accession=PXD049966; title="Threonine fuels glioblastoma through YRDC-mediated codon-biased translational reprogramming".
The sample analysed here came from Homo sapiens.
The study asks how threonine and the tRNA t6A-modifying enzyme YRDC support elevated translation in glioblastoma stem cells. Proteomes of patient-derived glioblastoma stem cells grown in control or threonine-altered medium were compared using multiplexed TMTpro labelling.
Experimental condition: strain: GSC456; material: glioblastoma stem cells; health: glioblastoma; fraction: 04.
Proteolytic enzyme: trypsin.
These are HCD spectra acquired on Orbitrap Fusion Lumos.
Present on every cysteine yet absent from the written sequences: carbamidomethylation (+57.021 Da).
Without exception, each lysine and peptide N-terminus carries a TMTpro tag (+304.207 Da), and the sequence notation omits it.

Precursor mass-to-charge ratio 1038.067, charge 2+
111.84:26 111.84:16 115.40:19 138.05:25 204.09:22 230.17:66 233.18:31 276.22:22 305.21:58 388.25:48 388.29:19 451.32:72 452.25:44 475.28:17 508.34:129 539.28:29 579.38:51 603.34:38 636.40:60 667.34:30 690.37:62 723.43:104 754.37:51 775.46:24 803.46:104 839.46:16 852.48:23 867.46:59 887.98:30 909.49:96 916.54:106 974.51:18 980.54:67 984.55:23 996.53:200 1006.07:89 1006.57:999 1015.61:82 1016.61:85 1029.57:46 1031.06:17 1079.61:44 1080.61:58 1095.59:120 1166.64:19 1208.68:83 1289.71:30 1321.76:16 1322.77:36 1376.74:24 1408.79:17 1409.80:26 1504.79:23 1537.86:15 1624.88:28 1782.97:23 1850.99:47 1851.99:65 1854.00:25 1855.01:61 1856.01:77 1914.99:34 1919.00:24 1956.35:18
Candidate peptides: {"M(ox)SQSIIVSGESGAGK": 0.99}
Modifications: oxidation on M1
Chemical formula: C75[13C]14H153N19[15N]4O30S
Explained intensity: 51%
Protein: Unconventional myosin-VI (MYO6, Q9UM54)
Residues: 143-157
Taxon: Homo sapiens
Neutral mass: 2074.119 Da
Order taken from the database: none
Ion assignments:
111.84 26 ?
111.84 16 ?
115.40 19 ?
138.05 25 ?
204.09 22 ?
230.17 66 ?
233.18 31 ?
276.22 22 ?
305.21 58 intact tag
388.25 48 ?
388.29 19 ?
451.32 72 y1
452.25 44 b1
475.28 17 b2-CH4SO
508.34 129 y2
539.28 29 b2
579.38 51 y3
603.34 38 b3-CH4SO
636.40 60 y4
667.34 30 b3
690.37 62 b4-CH4SO
723.43 104 y5
754.37 51 b4
775.46 24 ?
803.46 104 b5-CH4SO
839.46 16 a5
852.48 23 y6
867.46 59 b5
887.98 30 ?
909.49 96 y7
916.54 106 b6-CH4SO
974.51 18 ?
980.54 67 b6
984.55 23 ?
996.53 200 y8
1006.07 89 precursor-CH4SO 2+
1006.57 999 ?
1015.61 82 b7-CH4SO
1016.61 85 b7-CH4SO isotope
1029.57 46 ?
1031.06 17 ?
1079.61 44 b7
1080.61 58 b7 isotope
1095.59 120 y9
1166.64 19 b8
1208.68 83 y10
1289.71 30 ?
1321.76 16 y11
1322.77 36 ?
1376.74 24 ?
1408.79 17 y12
1409.80 26 y12 isotope
1504.79 23 ?
1537.86 15 ?
1624.88 28 ?
1782.97 23 ?
1850.99 47 ?
1851.99 65 ?
1854.00 25 ?
1855.01 61 ?
1856.01 77 ?
1914.99 34 ?
1919.00 24 ?
1956.35 18 ?